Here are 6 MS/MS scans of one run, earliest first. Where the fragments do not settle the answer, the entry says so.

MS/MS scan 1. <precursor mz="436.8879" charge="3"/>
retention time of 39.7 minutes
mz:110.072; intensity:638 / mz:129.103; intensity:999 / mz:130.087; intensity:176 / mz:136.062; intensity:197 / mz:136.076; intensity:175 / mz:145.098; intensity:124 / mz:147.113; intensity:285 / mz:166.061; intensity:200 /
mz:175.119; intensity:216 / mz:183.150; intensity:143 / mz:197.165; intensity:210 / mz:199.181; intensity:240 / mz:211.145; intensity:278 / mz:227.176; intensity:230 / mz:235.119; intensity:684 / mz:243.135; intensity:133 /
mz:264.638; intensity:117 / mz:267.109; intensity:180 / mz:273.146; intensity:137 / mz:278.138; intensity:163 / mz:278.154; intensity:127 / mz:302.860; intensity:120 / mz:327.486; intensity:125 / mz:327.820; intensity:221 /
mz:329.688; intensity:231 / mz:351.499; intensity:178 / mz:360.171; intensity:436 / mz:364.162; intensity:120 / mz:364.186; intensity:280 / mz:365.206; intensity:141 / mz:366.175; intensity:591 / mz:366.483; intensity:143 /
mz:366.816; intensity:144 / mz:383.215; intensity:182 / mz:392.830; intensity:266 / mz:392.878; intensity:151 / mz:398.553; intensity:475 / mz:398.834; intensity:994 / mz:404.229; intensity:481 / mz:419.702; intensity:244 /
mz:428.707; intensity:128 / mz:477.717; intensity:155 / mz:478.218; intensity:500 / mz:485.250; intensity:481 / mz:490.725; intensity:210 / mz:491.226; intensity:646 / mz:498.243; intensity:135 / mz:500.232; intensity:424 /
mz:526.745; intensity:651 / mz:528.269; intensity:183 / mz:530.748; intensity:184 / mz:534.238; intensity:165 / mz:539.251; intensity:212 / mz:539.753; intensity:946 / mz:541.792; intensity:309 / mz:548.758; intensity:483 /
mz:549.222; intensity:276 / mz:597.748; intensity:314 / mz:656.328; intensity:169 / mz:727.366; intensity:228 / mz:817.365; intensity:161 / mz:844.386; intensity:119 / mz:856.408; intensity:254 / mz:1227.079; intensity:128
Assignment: not identified

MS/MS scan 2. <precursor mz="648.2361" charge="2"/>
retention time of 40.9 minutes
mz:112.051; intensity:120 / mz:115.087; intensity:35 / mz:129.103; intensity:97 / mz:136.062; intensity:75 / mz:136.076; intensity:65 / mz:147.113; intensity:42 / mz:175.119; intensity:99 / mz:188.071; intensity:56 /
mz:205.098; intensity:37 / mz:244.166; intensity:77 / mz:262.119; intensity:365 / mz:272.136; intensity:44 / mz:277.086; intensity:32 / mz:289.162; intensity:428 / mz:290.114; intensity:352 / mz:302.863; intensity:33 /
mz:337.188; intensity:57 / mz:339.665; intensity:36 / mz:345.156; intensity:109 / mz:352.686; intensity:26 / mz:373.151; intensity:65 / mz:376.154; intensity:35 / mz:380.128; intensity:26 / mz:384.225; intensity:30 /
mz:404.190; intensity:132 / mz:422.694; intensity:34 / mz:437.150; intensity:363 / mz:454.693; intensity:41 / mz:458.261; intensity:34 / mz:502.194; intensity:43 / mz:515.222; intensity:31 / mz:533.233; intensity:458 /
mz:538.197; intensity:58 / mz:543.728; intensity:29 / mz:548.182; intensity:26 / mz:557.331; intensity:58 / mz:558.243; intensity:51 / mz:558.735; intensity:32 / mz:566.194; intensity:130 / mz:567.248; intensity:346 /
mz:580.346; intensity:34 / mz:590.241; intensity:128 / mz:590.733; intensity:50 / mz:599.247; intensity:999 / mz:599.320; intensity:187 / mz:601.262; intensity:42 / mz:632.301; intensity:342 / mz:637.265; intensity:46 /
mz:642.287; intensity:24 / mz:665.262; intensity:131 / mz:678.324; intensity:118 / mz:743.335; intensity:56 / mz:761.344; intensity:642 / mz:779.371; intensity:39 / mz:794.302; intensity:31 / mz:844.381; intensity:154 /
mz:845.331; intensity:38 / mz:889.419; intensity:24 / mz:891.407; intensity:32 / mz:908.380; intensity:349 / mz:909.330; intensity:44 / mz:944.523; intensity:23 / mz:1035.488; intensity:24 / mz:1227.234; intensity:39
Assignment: GS[Phospho]YM[Oxidation]EVEDNR (secure)
Explained peaks:
- imm(Y), 136.076
- y1, 175.119
- y2-NH3, 272.136
- internal M[Oxidation]E, 277.086
- y2, 289.162
- b3-H3PO4, 290.114
- internal M[Oxidation]EV, 376.154
- y3, 404.190
- y7-CH4SO²⁺, 422.694
- b4-H3PO4, 437.150
- y7²⁺, 454.693
- y4-H2O, 515.222
- y4, 533.233
- b5-H3PO4, 566.194
- precursor-H3PO4²⁺, 599.247
- y5, 632.301
- b6-H3PO4, 665.262
- y6-H2O, 743.335
- y6, 761.344
- b7-H3PO4, 794.302
- y7-CH4SO, 844.381
- y7, 908.380
- b8-H3PO4, 909.330

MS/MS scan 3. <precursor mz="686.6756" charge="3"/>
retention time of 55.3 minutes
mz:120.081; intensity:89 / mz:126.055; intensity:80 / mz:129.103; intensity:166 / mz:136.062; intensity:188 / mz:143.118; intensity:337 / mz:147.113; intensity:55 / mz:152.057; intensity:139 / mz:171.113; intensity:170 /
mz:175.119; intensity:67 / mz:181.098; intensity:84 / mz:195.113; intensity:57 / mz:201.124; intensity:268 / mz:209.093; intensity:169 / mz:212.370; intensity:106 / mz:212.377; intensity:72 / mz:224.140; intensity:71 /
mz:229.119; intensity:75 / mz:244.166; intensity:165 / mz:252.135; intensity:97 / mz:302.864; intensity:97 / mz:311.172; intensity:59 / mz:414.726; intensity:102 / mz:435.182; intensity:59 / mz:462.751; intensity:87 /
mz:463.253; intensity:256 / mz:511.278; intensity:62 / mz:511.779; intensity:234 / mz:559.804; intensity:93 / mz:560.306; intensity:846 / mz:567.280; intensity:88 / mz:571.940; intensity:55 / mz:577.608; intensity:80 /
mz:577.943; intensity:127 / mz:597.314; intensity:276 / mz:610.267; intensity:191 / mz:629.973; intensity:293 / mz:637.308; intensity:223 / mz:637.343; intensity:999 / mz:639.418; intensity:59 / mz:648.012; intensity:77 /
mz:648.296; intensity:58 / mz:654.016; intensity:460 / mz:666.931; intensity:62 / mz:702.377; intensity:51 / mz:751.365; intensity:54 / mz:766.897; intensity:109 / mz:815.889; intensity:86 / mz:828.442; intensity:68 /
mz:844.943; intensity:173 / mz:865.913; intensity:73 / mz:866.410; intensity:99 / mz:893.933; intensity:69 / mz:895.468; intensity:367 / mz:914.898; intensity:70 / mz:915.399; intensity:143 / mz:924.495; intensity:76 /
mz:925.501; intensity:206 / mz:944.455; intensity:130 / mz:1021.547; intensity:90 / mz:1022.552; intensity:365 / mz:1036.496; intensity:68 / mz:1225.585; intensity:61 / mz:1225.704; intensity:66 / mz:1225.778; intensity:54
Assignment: GITGVEDKES[Phospho]WHGKPLPK (probable)
Explained peaks:
- y1-H2O, 129.103
- a2, 143.118
- y1, 147.113
- b2, 171.113
- y2, 244.166
- b4-H2O, 311.172
- y16³⁺, 629.973
- y6, 639.418
- precursor-H3PO4³⁺, 654.016
- y12-H3PO4²⁺, 702.377
- y12²⁺, 751.365
- y13-H3PO4²⁺, 766.897
- y13²⁺, 815.889
- y15-H3PO4²⁺, 844.943
- y15²⁺, 893.933
- y16-H3PO4²⁺, 895.468
- y16²⁺, 944.455

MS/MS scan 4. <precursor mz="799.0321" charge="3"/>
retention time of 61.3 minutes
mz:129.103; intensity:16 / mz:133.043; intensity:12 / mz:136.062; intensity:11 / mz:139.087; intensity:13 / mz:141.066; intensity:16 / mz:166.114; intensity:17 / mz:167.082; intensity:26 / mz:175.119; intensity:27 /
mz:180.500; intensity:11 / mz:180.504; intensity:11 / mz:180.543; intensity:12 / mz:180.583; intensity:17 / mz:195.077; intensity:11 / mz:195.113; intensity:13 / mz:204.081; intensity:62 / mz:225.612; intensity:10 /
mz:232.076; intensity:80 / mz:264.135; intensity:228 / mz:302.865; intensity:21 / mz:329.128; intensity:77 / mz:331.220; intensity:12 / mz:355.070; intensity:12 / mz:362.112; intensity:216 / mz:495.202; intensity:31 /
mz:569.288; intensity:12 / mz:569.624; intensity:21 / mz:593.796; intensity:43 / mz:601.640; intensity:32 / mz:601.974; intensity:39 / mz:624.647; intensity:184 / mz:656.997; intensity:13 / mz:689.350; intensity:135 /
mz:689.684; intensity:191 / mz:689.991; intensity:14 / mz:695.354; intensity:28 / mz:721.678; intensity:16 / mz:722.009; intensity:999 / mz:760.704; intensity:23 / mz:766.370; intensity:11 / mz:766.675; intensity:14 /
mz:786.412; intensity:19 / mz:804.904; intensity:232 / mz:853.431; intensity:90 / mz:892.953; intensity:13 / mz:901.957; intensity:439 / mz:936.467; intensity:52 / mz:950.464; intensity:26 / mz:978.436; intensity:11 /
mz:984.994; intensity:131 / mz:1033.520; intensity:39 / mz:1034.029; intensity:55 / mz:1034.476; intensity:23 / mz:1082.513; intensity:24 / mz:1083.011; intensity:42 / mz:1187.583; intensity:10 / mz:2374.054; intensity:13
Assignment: C[Carbamidomethyl]APPS[Phospho]PPPPVEPATQEEAERR (probable)
Explained peaks:
- a1, 133.043
- y2²⁺, 166.114
- y1, 175.119
- a2, 204.081
- b2, 232.076
- b3, 329.128
- y2, 331.220
- internal PPS[Phospho], 362.112
- b5-H3PO4, 495.202
- y10²⁺, 593.796
- y19³⁺, 722.009
- precursor-H3PO4³⁺, 766.370
- y14²⁺, 804.904
- y15²⁺, 853.431
- y16-H2O²⁺, 892.953
- y16²⁺, 901.957
- y17-H3PO4²⁺, 936.467
- y18-H3PO4²⁺, 984.994
- y19-H3PO4²⁺, 1033.520
- y19-H3PO4²⁺ iso1, 1034.029
- y19²⁺, 1082.513
- y19²⁺ iso1, 1083.011

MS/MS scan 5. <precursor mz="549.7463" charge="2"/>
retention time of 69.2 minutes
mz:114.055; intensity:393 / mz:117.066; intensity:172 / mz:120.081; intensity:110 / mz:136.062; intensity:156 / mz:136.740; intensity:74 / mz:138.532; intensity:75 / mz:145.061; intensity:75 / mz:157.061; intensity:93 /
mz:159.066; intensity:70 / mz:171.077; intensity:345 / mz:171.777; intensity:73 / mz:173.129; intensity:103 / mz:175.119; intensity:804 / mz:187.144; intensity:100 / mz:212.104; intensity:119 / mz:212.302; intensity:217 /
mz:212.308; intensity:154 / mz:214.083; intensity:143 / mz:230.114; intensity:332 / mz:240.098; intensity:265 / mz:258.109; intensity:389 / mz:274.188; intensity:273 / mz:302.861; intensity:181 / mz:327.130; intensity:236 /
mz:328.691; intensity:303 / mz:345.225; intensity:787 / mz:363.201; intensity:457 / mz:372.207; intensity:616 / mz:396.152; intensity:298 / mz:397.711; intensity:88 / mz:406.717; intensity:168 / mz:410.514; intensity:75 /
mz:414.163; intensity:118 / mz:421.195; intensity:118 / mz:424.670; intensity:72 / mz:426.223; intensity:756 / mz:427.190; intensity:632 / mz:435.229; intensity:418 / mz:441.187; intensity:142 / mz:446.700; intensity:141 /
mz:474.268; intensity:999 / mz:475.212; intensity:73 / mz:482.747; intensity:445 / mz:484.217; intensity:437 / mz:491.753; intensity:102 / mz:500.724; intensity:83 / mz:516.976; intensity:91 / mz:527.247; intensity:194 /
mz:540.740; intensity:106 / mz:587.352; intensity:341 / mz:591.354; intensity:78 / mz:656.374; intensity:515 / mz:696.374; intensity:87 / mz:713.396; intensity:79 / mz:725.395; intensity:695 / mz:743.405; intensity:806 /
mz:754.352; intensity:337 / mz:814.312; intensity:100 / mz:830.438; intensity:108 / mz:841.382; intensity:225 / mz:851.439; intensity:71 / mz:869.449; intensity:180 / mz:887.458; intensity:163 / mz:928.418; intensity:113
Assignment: [Acetyl]-AGSSS[Phospho]LEAVR (secure)
Explained peaks:
- b1, 114.055
- internal GS-CO, 117.066
- internal GS, 145.061
- b2, 171.077
- y1, 175.119
- a3, 230.114
- b3-H2O, 240.098
- b3, 258.109
- y2, 274.188
- b4-H2O, 327.130
- y6-H3PO4²⁺, 328.691
- y3, 345.225
- y7-H3PO4²⁺, 372.207
- b5-H3PO4, 414.163
- y7²⁺, 421.195
- y4, 474.268
- y9-H2O²⁺, 484.217
- b6-H3PO4, 527.247
- precursor-H2O²⁺, 540.740
- y5, 587.352
- y6-H3PO4, 656.374
- y7-H3PO4, 743.405
- y6, 754.352
- y8-H3PO4, 830.438
- y7, 841.382
- y9-H3PO4, 887.458
- y8, 928.418

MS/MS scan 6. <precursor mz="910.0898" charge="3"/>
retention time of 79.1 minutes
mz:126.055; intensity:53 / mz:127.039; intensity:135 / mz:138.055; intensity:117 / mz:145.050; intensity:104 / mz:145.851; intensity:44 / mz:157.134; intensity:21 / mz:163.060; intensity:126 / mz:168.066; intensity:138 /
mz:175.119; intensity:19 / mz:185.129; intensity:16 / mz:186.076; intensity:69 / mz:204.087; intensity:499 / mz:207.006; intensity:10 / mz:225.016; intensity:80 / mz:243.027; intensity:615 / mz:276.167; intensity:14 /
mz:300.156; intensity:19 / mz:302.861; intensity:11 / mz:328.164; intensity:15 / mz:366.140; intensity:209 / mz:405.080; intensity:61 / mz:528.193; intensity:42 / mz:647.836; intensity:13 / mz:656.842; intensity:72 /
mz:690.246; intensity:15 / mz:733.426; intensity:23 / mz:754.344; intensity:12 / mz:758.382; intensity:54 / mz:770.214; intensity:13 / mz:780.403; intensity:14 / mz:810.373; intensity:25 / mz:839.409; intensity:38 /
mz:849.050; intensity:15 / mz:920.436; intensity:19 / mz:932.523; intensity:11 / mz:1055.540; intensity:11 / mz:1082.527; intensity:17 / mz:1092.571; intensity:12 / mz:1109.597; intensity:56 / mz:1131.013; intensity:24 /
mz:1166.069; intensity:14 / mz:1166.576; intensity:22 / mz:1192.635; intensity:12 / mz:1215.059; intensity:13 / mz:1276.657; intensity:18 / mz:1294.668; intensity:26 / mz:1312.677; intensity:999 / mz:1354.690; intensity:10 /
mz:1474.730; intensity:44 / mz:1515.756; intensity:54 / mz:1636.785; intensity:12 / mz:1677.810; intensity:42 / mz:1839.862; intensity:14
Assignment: ALDPAPLARPS[Phospho]PAGSAQTS[Phospho]PELEHR (outside chance); ALDPAPLARPSPAGS[Phospho]AQTS[Phospho]PELEHR (outside chance); ALDPAPLARPS[Phospho]PAGS[Phospho]AQTSPELEHR (outside chance)
The doubt is over which residue is modified.
Explained peaks, taking the likeliest candidate:
- a2, 157.134
- y1, 175.119
- b2, 185.129
- b3, 300.156
- y6, 780.403
- y22³⁺, 810.373
- y20²⁺, 1131.013
- y22-H3PO4²⁺, 1166.069
- y22-H3PO4²⁺ iso1, 1166.576
- y22²⁺, 1215.059

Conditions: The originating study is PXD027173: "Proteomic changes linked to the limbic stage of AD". Species: Homo sapiens. Conditions of this sample: material: brain tissue, entorhinal cortex; clinical group: Alzheimer's disease (Braak stage III-IV); extract: Fe(III)-IMAC phosphopeptide enrichment. Proteolysis: trypsin. Recorded with HCD fragmentation (instrument: Q Exactive HF).